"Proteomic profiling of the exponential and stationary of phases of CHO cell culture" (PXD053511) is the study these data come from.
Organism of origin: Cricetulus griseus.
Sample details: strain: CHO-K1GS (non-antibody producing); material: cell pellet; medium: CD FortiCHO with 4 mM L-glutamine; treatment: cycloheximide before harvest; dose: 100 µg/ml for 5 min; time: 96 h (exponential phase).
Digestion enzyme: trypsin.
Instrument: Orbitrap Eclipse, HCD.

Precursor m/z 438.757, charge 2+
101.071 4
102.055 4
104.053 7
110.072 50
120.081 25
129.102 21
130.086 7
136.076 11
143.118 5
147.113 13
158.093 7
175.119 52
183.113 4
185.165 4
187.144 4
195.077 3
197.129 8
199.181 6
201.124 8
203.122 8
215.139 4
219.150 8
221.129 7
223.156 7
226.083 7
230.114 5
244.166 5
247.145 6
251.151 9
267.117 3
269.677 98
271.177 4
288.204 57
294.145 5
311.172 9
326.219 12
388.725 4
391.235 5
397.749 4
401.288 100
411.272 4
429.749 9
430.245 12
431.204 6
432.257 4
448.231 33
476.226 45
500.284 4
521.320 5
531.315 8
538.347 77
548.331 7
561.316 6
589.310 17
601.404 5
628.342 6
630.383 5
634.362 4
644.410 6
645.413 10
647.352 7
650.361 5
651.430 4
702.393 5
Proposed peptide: (pyro)-QNIHLIR [fairly high]
Modified residues: cyclisation to pyroglutamate on the N-terminus | Molecular formula: C39H65N13O10 | Calculated mass: 875.4977 Da | Matched intensity: 70% | Bond coverage: 5 of 6 | Order taken from the database: Q1-N2
Identified fragments: 175.119 [y1] | 288.204 [y2] | 401.288 [y3] | 538.347 [y4] | 269.677 [y4(2+)] | 651.430 [y5] | 326.219 [y5(2+)] | 226.083 [b2] | 476.226 [b4] | 589.310 [b5] | 702.393 [b6] | 158.093 [y1-NH3] | 271.177 [y2-NH3] | 521.320 [y4-NH3] | 311.172 [a3] | 448.231 [a4] | 561.316 [a5] | 429.749 [parent-H2O(2+)] | 430.245 [parent-NH3(2+)] | 223.156 [int(IH-CO)] | 251.151 [int(IH)] | 101.071 [Q immonium] | 110.072 [H immonium]